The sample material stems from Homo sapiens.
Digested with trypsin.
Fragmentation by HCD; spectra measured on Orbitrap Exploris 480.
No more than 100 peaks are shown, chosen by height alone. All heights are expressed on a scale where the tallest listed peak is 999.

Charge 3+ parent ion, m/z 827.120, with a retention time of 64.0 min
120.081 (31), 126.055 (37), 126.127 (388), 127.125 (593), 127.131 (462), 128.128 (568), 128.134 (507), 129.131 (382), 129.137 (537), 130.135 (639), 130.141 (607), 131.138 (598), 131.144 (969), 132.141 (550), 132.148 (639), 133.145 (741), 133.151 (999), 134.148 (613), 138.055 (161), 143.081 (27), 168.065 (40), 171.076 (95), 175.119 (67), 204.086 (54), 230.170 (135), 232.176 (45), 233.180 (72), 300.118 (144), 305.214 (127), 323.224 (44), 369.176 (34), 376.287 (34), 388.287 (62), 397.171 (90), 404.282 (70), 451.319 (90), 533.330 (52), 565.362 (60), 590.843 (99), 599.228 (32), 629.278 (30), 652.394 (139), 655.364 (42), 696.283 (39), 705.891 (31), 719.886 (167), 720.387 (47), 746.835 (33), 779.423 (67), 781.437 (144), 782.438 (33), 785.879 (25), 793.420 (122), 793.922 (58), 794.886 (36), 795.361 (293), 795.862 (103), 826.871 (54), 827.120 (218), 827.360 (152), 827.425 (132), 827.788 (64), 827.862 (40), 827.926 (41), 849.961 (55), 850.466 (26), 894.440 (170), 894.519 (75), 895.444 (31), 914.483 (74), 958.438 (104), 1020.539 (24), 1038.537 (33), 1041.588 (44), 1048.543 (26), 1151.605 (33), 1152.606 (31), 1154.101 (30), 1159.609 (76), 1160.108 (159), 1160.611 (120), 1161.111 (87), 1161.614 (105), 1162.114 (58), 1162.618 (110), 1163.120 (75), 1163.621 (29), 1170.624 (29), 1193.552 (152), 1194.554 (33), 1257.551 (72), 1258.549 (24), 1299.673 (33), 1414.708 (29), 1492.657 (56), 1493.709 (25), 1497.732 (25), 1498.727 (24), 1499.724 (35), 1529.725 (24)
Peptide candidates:
* [TMTpro]-VNK[TMTpro]DDEEFIESNK[TMTpro]: 99%
Modified residues: a TMTpro tag on the N-terminus, a TMTpro tag on K3 and a TMTpro tag on K13 | Formula: C90[13C]21H178N20[15N]6O36 | Calculated mass: 2478.3424 Da | Intensity explained: 75% | Bonds covered: 11 of 12 | Source protein: Ceruloplasmin (CP, P00450) | Residues: 945-957 | Organism: Homo sapiens | Residues the ladder does not order: N2-K3
Peak annotations: 133.151 -> reporter, 131.144 -> reporter, 133.145 -> reporter, 132.148 -> reporter, 130.135 -> reporter, 134.148 -> reporter, 130.141 -> reporter, 131.138 -> reporter, 127.125 -> reporter, 128.128 -> reporter, 132.141 -> reporter, 129.137 -> reporter, 128.134 -> reporter, 127.131 -> reporter, 126.127 -> reporter, 129.131 -> reporter, 827.120 -> precursor(3+), 719.886 -> b7(2+), 781.437 -> y4, 652.394 -> y3, 305.214 -> intact tag, 793.420 -> b8(2+), 590.843 -> b5(2+), 451.319 -> y1, 894.519 -> y5, 914.483 -> b10(2+), 404.282 -> b1, 565.362 -> y2, 793.922 -> b8(2+)+i, 849.961 -> b9(2+), 533.330 -> b4(2+), 720.387 -> b7(2+)+i, 1041.588 -> y6, 655.364 -> b6(2+), 376.287 -> a1, 782.438 -> y4+i, 1038.537 -> y12(2+), 1299.673 -> y8, 120.081 -> immonium F, 1170.624 -> y7, 1414.708 -> y9, 850.466 -> b9(2+)+i, 1529.725 -> y10